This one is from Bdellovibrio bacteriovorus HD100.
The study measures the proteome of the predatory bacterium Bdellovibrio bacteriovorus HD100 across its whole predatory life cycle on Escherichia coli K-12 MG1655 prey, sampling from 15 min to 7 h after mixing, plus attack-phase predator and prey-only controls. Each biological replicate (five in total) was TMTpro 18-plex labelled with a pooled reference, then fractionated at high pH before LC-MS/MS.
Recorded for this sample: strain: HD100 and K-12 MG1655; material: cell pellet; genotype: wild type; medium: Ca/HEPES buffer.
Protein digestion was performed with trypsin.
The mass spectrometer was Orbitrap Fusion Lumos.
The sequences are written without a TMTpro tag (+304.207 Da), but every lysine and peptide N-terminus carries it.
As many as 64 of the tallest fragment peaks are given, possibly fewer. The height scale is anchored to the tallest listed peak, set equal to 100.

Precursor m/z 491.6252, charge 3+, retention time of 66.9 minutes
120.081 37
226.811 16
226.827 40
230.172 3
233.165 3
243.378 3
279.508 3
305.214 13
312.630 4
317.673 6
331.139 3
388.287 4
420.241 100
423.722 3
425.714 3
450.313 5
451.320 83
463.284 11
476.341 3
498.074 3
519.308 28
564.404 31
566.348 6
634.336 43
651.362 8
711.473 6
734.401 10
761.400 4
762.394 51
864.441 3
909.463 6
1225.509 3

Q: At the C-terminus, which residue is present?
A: The residue is lysine (K).

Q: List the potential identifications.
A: DVDQFIK - 0.99

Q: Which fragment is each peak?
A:
imm(F)	120.081
whole tag	305.214
b1	420.241
y1	451.320
b2	519.308
y2	564.404
b3	634.336
y3	711.473
a4	734.401
b4	762.394
b5	909.463